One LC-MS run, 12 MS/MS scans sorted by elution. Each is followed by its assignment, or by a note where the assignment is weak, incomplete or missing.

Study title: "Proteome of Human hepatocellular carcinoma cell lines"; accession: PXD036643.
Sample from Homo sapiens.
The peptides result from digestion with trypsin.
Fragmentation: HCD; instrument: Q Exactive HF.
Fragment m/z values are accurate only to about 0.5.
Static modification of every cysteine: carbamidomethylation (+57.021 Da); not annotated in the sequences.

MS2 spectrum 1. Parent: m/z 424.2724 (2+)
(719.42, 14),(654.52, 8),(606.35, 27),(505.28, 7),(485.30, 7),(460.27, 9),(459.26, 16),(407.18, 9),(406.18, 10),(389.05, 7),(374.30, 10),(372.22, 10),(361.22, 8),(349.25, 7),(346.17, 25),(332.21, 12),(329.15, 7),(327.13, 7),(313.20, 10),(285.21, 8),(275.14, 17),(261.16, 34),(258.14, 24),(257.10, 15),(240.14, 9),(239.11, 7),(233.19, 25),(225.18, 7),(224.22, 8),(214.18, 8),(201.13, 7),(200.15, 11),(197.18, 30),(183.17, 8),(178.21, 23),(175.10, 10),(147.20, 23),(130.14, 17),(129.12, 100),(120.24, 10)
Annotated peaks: {"y1+ +K": 147.20, "y2+ +Q": 275.14, "y3+ +A": 346.17, "y4+ +L": 459.26, "y5+ +F": 606.35, "y6+ +I": 719.42, "y1-H2O+": 129.12, "y2-H2O+": 257.10, "y2-NH3+": 258.14, "y3-NH3+": 329.15, "b2-H2O+": 224.22, "b3-NH3+": 372.22, "b4-NH3+": 485.30, "a2+": 214.18, "a3+": 361.22}
Suggested sequence: KIFLAQK
How sure: 99%
Mass error: -2.9 ppm
Matched intensity: 51%
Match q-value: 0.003

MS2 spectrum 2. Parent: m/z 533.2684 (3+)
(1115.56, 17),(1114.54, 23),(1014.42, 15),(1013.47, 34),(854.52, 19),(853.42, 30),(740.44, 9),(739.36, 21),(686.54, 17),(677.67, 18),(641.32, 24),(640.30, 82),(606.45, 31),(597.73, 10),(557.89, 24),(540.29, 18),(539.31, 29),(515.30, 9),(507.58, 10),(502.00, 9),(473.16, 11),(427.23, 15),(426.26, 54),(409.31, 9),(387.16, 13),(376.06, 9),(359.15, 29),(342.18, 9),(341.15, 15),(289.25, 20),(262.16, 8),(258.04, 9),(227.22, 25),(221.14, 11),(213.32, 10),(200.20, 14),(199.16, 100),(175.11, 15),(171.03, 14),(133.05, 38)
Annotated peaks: {"y1+ +R": 175.11, "y2+ +N": 289.25, "y3+ +H": 426.26, "y4+ +I": 539.31, "y5+ +T": 640.30, "y6+ +V": 739.36, "y7+ +N": 853.42, "y8+ +C": 1013.47, "y8++": 507.58, "y9+ +T": 1114.54, "y9++": 557.89, "y10++ +P": 606.45, "y11++ +C": 686.54, "b2+ +LI": 227.22, "b3+ +C": 387.16, "a2+": 199.16, "a3+": 359.15, "y5+ 13C": 641.32, "y6+ 13C": 740.44, "y7+ 13C": 854.52, "y8+ 13C": 1014.42, "y9+ 13C": 1115.56}
Suggested sequence: LICPTCNVTIHNR
How sure: 99%
Mass error: -1.9 ppm
Matched intensity: 73%
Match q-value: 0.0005

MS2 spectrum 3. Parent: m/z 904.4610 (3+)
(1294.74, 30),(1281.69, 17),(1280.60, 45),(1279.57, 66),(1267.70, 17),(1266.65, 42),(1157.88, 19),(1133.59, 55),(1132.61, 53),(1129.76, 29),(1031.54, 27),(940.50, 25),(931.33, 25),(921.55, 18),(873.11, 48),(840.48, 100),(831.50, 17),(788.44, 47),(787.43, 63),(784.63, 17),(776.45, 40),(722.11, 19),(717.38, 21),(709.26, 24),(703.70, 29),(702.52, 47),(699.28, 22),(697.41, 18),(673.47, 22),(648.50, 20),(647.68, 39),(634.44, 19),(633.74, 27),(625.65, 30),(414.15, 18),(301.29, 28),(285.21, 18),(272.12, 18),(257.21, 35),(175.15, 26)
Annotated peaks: {"y1+ +R": 175.15, "y9+": 1031.54, "y10+ +T": 1132.61, "y11+ +F": 1279.57, "y12++ +H": 709.26, "b2+ +RD": 272.12, "b10+": 1294.74, "b10++": 647.68, "b13++ +HFT": 840.48, "b13-H2O++": 831.50, "a10+": 1266.65, "y11+ 13C": 1280.60}
Suggested sequence: RDQQQKPLYHHFTTAINTENIR via the M+1 peak
How sure: 75%
Could also be: RDQQQKPLYHHFTTAINTEN[+0.9840]IR, 10%; RDQQQKPLYHHFTTAIN[+0.9840]TENIR, 5%
Deamidation and a 13C precursor both add about 1 Da.

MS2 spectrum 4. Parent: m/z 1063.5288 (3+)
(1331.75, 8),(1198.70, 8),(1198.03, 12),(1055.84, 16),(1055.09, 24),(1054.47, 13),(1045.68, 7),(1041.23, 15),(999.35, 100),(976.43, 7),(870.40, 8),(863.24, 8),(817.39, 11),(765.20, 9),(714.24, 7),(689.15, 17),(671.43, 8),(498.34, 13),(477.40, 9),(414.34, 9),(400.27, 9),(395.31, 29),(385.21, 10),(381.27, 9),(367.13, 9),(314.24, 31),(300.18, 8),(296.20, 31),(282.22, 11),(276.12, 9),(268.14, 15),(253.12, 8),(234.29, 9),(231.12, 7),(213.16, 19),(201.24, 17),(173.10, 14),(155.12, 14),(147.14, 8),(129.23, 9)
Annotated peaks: {"y1+ +K": 147.14, "y2+ +S": 234.29, "y4+ +KD": 477.40, "y6+ +PD": 689.15, "y7+ +K": 817.39, "y17++": 870.40, "y24++": 1198.03, "y27++ +PGL": 1331.75, "b2+ +IV": 213.16, "b3+ +T": 314.24, "y1-H2O+": 129.23, "y6-H2O+": 671.43, "b3-H2O+": 296.20, "b4-H2O+": 395.31, "a4+": 385.21, "a5+": 498.34}
Suggested sequence: IVTVLPGLPTSPDSASSACGNSSATKPDKDSK via the M+1 peak
How sure: 90%
Matched intensity: 39%
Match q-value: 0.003

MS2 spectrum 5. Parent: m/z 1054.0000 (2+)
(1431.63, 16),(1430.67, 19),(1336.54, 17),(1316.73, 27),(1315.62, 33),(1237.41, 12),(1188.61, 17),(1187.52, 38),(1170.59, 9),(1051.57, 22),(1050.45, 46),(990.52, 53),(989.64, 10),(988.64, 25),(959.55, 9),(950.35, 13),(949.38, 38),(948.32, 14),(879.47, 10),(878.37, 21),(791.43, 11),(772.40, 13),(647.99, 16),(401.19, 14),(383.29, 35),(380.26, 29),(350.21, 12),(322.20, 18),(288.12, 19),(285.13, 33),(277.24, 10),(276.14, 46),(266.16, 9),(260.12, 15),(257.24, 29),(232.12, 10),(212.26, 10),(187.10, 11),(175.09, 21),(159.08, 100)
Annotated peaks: {"y1+ +R": 175.09, "y7+": 791.43, "y8+ +S": 878.37, "y9+ +A": 949.38, "y10+ +T": 1050.45, "y11+ +H": 1187.52, "y13+ +GA": 1315.62, "y14+ +D": 1430.67, "y15++ +L": 772.40, "b3+ +LTW": 401.19, "y11-NH3+": 1170.59, "y18-H2O++": 988.64, "b3-H2O+": 383.29, "a2+": 187.10, "imm W": 159.08, "y8+ 13C": 879.47, "y9+ 13C": 950.35, "y10+ 13C": 1051.57, "y11+ 13C": 1188.61, "y13+ 13C": 1316.73, "y14+ 13C": 1431.63}
Suggested sequence: LTWYLDGAHTASSAQACVR
How sure: 99%
Mass error: -4.7 ppm
Matched intensity: 59%
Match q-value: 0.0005

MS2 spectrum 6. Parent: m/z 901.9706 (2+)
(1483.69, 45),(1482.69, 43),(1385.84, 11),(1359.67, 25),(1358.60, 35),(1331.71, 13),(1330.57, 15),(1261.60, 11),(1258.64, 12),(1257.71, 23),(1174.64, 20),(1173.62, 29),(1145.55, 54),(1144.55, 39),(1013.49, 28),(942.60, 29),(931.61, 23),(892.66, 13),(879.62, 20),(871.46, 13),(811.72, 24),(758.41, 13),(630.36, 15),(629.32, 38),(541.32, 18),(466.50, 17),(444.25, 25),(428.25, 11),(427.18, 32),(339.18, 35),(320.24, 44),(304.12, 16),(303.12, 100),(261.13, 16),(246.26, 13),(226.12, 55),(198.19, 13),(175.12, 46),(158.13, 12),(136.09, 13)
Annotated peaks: {"y1+ +R": 175.12, "y2+ +A": 246.26, "y4+ +PT": 444.25, "y6+ +AN": 629.32, "y7+ +E": 758.41, "y8+ +L": 871.46, "y9+ +A": 942.60, "y10+ +A": 1013.49, "y11+ +M": 1144.55, "y12+ +I": 1257.71, "y13+ +Q": 1385.84, "y14+ +P": 1482.69, "b2+ +YR": 320.24, "b8+": 931.61, "b8++": 466.50, "b10+ +LE": 1173.62, "b12+ +AN": 1358.60, "y1-NH3+": 158.13, "y5-NH3+": 541.32, "b2-NH3+": 303.12, "p-H2O++": 892.66, "b10+ 13C": 1174.64, "y12+ 13C": 1258.64, "b12+ 13C": 1359.67, "y14+ 13C": 1483.69}
Suggested sequence: YRPQIMAALEANPTAR via the M+1 peak
How sure: 99%
Matched intensity: 68%
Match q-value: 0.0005

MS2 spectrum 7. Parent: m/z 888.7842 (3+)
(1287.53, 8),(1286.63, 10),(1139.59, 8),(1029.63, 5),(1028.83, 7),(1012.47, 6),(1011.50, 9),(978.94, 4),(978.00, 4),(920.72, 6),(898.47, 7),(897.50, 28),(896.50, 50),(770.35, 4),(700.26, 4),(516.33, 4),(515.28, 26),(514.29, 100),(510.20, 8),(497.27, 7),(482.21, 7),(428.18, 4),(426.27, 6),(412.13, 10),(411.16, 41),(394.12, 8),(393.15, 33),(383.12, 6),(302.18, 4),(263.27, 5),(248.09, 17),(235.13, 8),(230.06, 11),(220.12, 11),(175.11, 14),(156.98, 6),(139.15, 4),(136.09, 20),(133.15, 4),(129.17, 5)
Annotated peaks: {"y1+ +R": 175.11, "y4+ +PNK": 514.29, "y6+ +AD": 700.26, "y8+ +PV": 896.50, "y9+ +D": 1011.50, "y10+ +K": 1139.59, "y11+ +F": 1286.63, "y17++": 920.72, "y18++ +N[+0.9840]": 978.00, "y19++ +T": 1028.83, "b2+ +CS": 248.09, "b3+ +Y": 411.16, "b4+ +V": 510.20, "y4-NH3+": 497.27, "b2-H2O+": 230.06, "b3-H2O+": 393.15, "a1+": 133.15, "a2+": 220.12, "a3+": 383.12, "a4+": 482.21, "imm Y": 136.09, "b3-H2O+ 13C": 394.12, "b3+ 13C": 412.13, "y4+ 13C": 515.28, "y8+ 13C": 897.50, "y9+ 13C": 1012.47, "y11+ 13C": 1287.53}
Suggested sequence: CSYVVTN[+0.9840]GLGINVFKDPVADPNKR
How sure: 90%
Mass error: -2.6 ppm
Matched intensity: 87%
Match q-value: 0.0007

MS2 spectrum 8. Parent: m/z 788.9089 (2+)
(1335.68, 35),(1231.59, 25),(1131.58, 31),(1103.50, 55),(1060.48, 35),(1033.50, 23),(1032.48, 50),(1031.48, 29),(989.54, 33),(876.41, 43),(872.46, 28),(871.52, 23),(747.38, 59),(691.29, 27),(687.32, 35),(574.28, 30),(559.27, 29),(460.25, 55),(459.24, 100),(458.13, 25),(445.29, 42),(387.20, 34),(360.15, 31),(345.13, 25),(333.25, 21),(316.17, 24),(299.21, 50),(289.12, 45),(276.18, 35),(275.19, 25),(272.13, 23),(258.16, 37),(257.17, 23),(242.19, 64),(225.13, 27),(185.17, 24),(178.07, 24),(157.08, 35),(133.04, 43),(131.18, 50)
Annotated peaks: {"y2+ +QK": 275.19, "y4+ +GI": 445.29, "y5+ +N": 559.27, "y7+ +GM": 747.38, "y8+ +E": 876.41, "y9+ +L": 989.54, "y10+ +A": 1060.48, "y11+ +A": 1131.58, "y13+ +GF": 1335.68, "b2+ +LQ": 242.19, "b3+ +G": 299.21, "y2-H2O+": 257.17, "y2-NH3+": 258.16, "b2-NH3+": 225.13}
Suggested sequence: LQGFAALEGMNGIQK
How sure: 99%
Mass error: -3.0 ppm
Matched intensity: 37%
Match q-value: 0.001

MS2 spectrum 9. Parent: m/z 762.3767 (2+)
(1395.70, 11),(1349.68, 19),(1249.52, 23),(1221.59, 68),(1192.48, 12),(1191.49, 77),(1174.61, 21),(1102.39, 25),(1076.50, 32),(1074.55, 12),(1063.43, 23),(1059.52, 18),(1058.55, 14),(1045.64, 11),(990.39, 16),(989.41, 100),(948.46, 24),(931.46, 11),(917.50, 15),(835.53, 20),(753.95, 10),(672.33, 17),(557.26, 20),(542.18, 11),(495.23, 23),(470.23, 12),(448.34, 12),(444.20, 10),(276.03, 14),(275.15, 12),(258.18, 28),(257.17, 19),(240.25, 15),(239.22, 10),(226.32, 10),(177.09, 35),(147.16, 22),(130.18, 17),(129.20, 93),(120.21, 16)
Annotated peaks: {"y1+ +K": 147.16, "y2+ +Q": 275.15, "y5+ +D[+21.9819]IF": 672.33, "y7+ +IY": 948.46, "y8+ +Q": 1076.50, "y9+ +D": 1191.49, "b4+": 448.34, "b8+": 989.41, "b8++": 495.23, "b9+ +I": 1102.39, "b10+ +F": 1249.52, "y2-H2O+": 257.17, "y2-NH3+": 258.18, "y7-NH3+": 931.46, "y8-H2O+": 1058.55, "y8-NH3+": 1059.52, "y9-NH3+": 1174.61, "a2+": 177.09, "a9+": 1074.55, "a10+": 1221.59, "a11+": 1349.68, "y1-H2O+ or y2-H2O++": 129.20, "imm F": 120.21, "b8+ 13C": 990.39, "y9+ 13C": 1192.48}
Suggested sequence: GFKDQIYDIFQK plus a sodium ion in place of a proton (+21.982 Da), site not determined
How sure: 90%

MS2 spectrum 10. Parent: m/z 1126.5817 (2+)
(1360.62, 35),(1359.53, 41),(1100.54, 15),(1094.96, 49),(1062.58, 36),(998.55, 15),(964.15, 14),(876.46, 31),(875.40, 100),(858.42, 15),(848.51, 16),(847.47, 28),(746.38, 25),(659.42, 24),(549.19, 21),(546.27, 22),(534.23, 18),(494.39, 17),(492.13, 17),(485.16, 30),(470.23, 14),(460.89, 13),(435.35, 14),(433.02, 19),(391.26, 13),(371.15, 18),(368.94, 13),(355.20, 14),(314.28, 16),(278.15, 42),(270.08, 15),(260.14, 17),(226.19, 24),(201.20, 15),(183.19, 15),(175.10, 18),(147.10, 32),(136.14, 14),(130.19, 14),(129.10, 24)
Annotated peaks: {"y1+ +K": 147.10, "y2+ +M": 278.15, "y3+ +L": 391.26, "y4+ +T": 492.13, "b4+": 546.27, "b5+ +L": 659.42, "b6+ +S": 746.38, "b7+ +E": 875.40, "b9+ +PQ": 1100.54, "b12+ +SGD": 1359.53, "y2-H2O+": 260.14, "b7-NH3+": 858.42, "a7+": 847.47, "a1+ or y1-H2O+": 129.10, "b7+ 13C": 876.46, "b12+ 13C": 1360.62}
Suggested sequence: RFELLSEPQSGDLTSVTLMK via the M+1 peak
How sure: 99%
Matched intensity: 51%
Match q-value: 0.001

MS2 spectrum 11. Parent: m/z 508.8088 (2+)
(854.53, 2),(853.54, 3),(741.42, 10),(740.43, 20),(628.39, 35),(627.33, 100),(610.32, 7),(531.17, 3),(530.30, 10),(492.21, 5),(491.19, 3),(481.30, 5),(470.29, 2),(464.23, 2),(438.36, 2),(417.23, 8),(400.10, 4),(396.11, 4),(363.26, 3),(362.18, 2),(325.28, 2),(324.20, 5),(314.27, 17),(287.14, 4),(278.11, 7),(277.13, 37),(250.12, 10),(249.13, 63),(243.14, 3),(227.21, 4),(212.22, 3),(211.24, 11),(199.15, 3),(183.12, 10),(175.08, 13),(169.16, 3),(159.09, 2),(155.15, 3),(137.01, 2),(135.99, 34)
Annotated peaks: {"y1+ +R": 175.08, "y3+ +LE": 417.23, "y4+ +L": 530.30, "y5+ +P": 627.33, "y5++": 314.27, "y6+ +I": 740.43, "y7+ +L": 853.54, "b2+ +YL": 277.13, "y2-NH3+": 287.14, "y3-NH3+": 400.10, "y5-NH3+": 610.32, "a2+": 249.13, "a3+": 362.18, "y4+ 13C": 531.17, "y5+ 13C": 628.39, "y6+ 13C": 741.42, "y7+ 13C": 854.53}
Suggested sequence: YLIPLLER
How sure: 99%
Mass error: -3.5 ppm
Matched intensity: 72%
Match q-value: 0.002

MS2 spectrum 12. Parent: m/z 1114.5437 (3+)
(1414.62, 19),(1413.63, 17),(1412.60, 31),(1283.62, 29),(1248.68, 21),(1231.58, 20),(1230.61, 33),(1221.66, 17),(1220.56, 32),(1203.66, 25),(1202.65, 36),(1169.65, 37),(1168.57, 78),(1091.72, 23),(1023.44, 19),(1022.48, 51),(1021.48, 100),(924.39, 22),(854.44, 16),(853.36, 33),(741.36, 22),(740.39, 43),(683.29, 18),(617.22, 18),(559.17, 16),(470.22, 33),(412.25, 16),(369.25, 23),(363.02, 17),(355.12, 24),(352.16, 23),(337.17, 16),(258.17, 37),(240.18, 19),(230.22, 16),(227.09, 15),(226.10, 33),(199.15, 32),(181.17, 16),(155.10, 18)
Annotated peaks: {"y3+ +PPR": 369.25, "y6+ +GPC": 683.29, "y7+ +G": 740.39, "y8+ +L": 853.36, "y9+ +A": 924.39, "y10+ +P": 1021.48, "y11+ +F": 1168.57, "y12+ +D": 1283.62, "y13+ +E": 1412.60, "b12+": 1248.68, "y3-NH3+": 352.16, "b12-H2O+": 1230.61, "a2+": 199.15, "y7+ 13C": 741.36, "y8+ 13C": 854.44, "y10+ 13C": 1022.48, "y11+ 13C": 1169.65, "y13+ 13C": 1413.63}
Suggested sequence: EPPGLPRPLGSFPCPTPQEDFPALGGPCPPR via the M+1 peak
How sure: 90%
Matched intensity: 56%
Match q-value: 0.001